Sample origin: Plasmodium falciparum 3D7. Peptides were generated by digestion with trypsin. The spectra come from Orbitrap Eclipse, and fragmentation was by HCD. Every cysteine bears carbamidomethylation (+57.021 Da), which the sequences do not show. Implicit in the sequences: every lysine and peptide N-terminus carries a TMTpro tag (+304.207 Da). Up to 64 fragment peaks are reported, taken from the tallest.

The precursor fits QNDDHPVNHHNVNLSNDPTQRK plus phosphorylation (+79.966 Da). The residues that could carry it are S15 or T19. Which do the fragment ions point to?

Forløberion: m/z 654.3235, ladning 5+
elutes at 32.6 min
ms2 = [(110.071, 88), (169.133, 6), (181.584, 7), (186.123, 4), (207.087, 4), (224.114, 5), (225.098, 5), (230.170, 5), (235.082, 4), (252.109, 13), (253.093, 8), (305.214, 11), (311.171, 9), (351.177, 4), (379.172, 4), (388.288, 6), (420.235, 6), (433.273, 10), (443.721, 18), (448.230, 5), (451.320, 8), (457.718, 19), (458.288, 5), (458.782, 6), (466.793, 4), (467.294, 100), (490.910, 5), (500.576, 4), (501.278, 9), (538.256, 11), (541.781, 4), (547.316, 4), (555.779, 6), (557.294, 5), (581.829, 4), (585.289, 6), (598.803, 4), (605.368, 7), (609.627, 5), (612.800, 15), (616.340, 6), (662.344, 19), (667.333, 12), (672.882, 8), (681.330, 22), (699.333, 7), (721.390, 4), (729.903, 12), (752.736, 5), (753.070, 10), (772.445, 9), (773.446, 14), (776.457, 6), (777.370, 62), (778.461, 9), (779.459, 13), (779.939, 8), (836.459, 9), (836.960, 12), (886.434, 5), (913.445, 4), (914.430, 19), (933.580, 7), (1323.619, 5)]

Ion evidence (y5²⁺ at 467.294, y7²⁺ at 581.829 and y5 at 933.580) fits S15, not T19. S15 bears the modification, and the peptide is QNDDHPVNHHNVNLS[Phospho]NDPTQRK.

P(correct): 99%
Interpreted peaks: {"y1": 451.320, "y5": 933.580, "y5²⁺": 467.294, "y7²⁺": 581.829, "b1": 433.273, "b2": 547.316, "b3": 662.344, "b4": 777.370, "b5": 914.430, "b5²⁺": 457.718, "b7²⁺": 555.779, "b8²⁺": 612.800, "b9²⁺": 681.330, "b11³⁺": 538.256, "b13²⁺": 913.445, "y5-H2O²⁺": 458.288, "y5-NH3²⁺": 458.782, "y8-H3PO4²⁺": 616.340, "y9-H3PO4²⁺": 672.882, "y10-H3PO4²⁺": 729.903, "y12-H3PO4²⁺": 836.459, "a5": 886.434, "internal NH-CO": 224.114, "internal DH-CO": 225.098, "internal NH": 252.109, "internal DH": 253.093, "internal PVN": 311.171, "internal VNH": 351.177, "internal HPVN": 448.230, "internal PVNHH": 585.289, "internal PVNHHN": 699.333, "imm(H)": 110.071, "whole tag": 305.214, "y12-H3PO4²⁺ isotope": 836.960}